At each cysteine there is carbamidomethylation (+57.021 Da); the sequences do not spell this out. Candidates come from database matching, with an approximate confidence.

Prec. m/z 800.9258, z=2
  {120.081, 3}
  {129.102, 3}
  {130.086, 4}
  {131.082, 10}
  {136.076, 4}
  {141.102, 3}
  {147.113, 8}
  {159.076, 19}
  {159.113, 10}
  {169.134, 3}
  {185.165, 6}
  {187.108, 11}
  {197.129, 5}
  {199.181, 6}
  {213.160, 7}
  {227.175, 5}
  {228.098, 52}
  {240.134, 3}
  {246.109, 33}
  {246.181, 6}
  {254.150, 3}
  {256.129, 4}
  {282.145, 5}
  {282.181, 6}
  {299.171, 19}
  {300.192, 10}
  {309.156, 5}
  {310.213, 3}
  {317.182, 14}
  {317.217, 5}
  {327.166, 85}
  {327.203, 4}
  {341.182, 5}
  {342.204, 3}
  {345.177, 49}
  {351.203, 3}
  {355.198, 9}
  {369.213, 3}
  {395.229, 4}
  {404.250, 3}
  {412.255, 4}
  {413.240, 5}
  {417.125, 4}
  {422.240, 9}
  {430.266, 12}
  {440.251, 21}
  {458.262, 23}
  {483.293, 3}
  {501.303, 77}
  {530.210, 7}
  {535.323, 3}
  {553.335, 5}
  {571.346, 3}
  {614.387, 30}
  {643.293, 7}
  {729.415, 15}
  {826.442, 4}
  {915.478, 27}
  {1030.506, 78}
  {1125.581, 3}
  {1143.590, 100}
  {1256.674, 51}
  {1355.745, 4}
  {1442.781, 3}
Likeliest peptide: SASVILDDADLPSAVK (high, 99%)
PTMs: none | Chemical formula: C69H117N17O26 | Calculated monoisotopic mass: 1599.8356 Da | Mass error: +0.9 ppm | Cleavages seen: 13 of 15 | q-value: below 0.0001 | Protein's organism: Cupriavidus necator | Precursor neutral mass: 1599.837 Da
What each peak is: 1143.59 y11, 327.17 b4-H2O, 1030.51 y10, 501.30 y5, 228.10 b3-H2O, 1256.67 y12, 345.18 b4, 246.11 b3, 614.39 y6, 915.48 y9, 458.26 b5, 440.25 b5-H2O, 159.08 b2, 729.42 y7, 317.18 a4, 430.27 a5, 187.11 internal-SV, 159.11 internal-SV-CO, 300.19 y3-NH3, 131.08 a2, 355.20 internal-PSAV, 147.11 y1, 213.16 internal-VI, 185.17 internal-VI-CO, 199.18 internal-IL-CO, 246.18 y2, 553.34 b6-H2O, 317.22 y3, 227.18 internal-IL, 256.13 internal-PSA, 130.09 y1-NH3, 1355.75 y13, 417.13 internal-DDAD, 129.10 y1-H2O, 369.21 internal-LPSA, 1125.58 y11-H2O, 571.35 b6, 404.25 y4, 342.20 internal-ILD, 483.29 y5-H2O, 1442.78 y14

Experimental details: Species sampled: Cupriavidus necator H16. Enzymatic digestion was performed using trypsin. Instrument: Q Exactive HF; fragmentation: HCD.